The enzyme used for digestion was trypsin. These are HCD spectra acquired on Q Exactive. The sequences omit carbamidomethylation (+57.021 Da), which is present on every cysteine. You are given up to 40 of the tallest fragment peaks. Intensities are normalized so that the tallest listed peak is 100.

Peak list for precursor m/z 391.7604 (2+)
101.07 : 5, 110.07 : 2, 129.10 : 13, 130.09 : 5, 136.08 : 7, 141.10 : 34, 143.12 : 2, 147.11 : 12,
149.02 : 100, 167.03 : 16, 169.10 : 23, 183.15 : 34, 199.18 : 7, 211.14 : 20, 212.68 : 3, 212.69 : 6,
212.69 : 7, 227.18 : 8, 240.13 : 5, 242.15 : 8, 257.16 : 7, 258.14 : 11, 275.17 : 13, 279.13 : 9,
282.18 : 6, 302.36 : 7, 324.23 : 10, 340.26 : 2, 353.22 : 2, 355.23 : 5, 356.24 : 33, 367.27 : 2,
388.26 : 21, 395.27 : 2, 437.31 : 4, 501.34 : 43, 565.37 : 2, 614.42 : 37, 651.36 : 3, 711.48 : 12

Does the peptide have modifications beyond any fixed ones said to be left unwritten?
Modifications to report: none.

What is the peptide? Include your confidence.
APIILQK
ID confidence: very strong, 99%

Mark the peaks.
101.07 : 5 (immonium Q), 110.07 : 2 (none), 129.10 : 13 (y1-H2O), 130.09 : 5 (y1-NH3), 136.08 : 7 (none), 141.10 : 34 (a2), 143.12 : 2 (none), 147.11 : 12 (y1),
149.02 : 100 (none), 167.03 : 16 (none), 169.10 : 23 (b2), 183.15 : 34 (internal PI-CO), 199.18 : 7 (internal II-CO), 211.14 : 20 (internal PI), 212.68 : 3 (none), 212.69 : 6 (none),
212.69 : 7 (none), 227.18 : 8 (internal II), 240.13 : 5 (none), 242.15 : 8 (internal LQ), 257.16 : 7 (y2-H2O), 258.14 : 11 (y2-NH3), 275.17 : 13 (y2), 279.13 : 9 (none),
282.18 : 6 (b3), 302.36 : 7 (none), 324.23 : 10 (internal PII), 340.26 : 2 (internal IIL), 353.22 : 2 (none), 355.23 : 5 (internal ILQ), 356.24 : 33 (y6++), 367.27 : 2 (a4),
388.26 : 21 (y3), 395.27 : 2 (b4), 437.31 : 4 (internal PIIL), 501.34 : 43 (y4), 565.37 : 2 (internal PIILQ), 614.42 : 37 (y5), 651.36 : 3 (none), 711.48 : 12 (y6)